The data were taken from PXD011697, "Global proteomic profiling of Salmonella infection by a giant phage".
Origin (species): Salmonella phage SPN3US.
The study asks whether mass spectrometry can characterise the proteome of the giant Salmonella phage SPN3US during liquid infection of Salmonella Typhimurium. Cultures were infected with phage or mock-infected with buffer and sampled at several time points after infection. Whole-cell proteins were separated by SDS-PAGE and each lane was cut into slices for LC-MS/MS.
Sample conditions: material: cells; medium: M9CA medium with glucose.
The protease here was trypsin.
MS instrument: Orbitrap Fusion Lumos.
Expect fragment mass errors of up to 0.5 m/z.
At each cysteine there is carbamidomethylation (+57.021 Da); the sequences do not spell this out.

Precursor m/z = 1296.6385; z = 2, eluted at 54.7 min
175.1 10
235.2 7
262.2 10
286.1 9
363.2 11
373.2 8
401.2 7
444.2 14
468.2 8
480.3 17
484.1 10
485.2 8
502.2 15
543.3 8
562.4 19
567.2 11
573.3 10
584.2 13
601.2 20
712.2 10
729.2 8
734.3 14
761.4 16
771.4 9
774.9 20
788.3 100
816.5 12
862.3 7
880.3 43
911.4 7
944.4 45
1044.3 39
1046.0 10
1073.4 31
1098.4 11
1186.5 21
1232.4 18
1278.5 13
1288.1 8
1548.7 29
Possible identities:
1. NNGSEVQSLDPHKIEGVPESNVSR (prob. 99%)
Modifications: none
Theoretical neutral mass: 2591.2576 Da
Mass error: +1.9 ppm
Matched intensity: 68%
Backbone bonds with an ion: 14 of 23
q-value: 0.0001
Observed mass: 2591.262 Da
Identified fragments: 175.1 = y1+ | 262.2 = y2+ | 286.1 = b3+ | 373.2 = b4+ | 484.1 = b5-H2O+ | 502.2 = b5+ | 562.4 = y5+ | 573.3 = a6+ | 584.2 = b6-NH3+ | 601.2 = b6+ | 712.2 = b7-NH3+ | 729.2 = b7+ | 771.4 = y7-NH3+ | 774.9 = y14++ | 788.3 = y7+ | 911.4 = b9-H2O+ | 944.4 = y9+ | 1044.3 = b10+ | 1046.0 = y19++ | 1073.4 = y10+ | 1186.5 = y11+ | 1278.5 = b12+ | 1548.7 = y14+